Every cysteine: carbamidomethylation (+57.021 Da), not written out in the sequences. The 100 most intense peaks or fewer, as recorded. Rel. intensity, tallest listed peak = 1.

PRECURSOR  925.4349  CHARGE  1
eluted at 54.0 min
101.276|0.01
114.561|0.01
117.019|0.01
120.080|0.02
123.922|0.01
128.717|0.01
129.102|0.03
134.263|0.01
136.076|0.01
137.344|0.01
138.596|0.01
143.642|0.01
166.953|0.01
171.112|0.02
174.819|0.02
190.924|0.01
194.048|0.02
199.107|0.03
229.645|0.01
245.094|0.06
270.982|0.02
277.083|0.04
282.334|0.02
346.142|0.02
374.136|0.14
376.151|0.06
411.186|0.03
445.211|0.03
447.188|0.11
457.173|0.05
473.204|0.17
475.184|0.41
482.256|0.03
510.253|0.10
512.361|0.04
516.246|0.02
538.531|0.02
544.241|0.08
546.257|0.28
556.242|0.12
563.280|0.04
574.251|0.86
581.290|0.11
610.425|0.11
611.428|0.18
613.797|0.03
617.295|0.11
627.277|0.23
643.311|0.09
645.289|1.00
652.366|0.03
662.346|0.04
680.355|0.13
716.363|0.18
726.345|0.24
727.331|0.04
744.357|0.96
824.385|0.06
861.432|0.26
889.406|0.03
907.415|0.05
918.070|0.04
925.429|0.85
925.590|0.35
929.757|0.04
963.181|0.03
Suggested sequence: TPM[Oxidation]EVAVY [99%]
Chemical formula: C41H64N8O14S
Calculated mass: 924.4263 Da
Error: +1.5 ppm
Matched intensity: 84%
Backbone bonds with an ion: 7 of 7
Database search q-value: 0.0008
Protein match: TSC22 domain family protein 3 (TSC22D3, Q99576)
Location: 8-15
Assigned peaks:
y6: 727.331
y7: 824.385
b2: 199.107
b3: 346.142
b4: 475.184
b5: 574.251
b6: 645.289
b7: 744.357
b4-CH4SO: 411.186
b4-H2O: 457.173
b5-CH4SO: 510.253
b5-H2O: 556.242
b6-CH4SO: 581.290
b6-H2O: 627.277
b7-CH4SO: 680.355
b7-H2O: 726.345
a2: 171.112
a4: 447.188
a5: 546.257
a6: 617.295
a7: 716.363
p-CH4SO: 861.432
p-H2O: 907.415
p: 925.429
internal-PM[Oxidation]: 245.094
internal-M[Oxidation]E: 277.083
internal-PM[Oxidation]E: 374.136
internal-M[Oxidation]EV: 376.151
internal-PM[Oxidation]EV: 473.204
internal-PM[Oxidation]EVA: 544.241
internal-PM[Oxidation]EVAV: 643.311
Imm-Y: 136.076

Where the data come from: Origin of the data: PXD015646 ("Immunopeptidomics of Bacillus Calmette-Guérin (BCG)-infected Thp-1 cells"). The sample: organism: Homo sapiens infected with Mycobacterium bovis BCG; strain: THP-1; material: macrophage-like cells (PMA-differentiated); treatment: infection with BCG-GFP; extract: HLA class I-bound peptides (W6/32 immunoprecipitation); fraction: pooled odd HPLC fractions. Enzyme field: none; sample not digested. Instrument: Orbitrap Fusion Lumos.